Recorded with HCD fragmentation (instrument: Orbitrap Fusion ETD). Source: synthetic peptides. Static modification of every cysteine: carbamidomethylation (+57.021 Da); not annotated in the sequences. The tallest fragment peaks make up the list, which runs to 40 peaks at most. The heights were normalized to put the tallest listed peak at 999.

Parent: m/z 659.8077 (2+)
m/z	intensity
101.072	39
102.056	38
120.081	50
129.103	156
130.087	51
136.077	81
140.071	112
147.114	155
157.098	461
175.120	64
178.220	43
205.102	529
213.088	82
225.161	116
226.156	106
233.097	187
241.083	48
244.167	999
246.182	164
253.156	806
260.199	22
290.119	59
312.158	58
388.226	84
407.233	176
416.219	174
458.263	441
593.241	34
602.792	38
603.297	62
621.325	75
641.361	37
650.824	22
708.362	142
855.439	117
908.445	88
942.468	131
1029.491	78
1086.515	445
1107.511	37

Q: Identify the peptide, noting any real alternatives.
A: TMGSSFSYPDVK
P(correct): 99%

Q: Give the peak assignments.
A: 120.081 (F immonium) | 129.103 (y1-H2O) | 130.087 (y1-NH3) | 136.077 (Y immonium) | 147.114 (y1) | 205.102 (a2) | 213.088 (PD internal) | 233.097 (b2) | 246.182 (y2) | 290.119 (b3) | 312.158 (PDV internal) | 458.263 (y4) | 593.241 (b6-H2O) | 621.325 (y5) | 708.362 (y6) | 855.439 (y7) | 942.468 (y8) | 1029.491 (y9) | 1086.515 (y10)

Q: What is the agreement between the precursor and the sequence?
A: Using the theoretical m/z of 659.8028, one obtains an error of +7.4 ppm.

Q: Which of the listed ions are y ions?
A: y1, y2, y4, y5, y6, y7, y8, y9 and y10.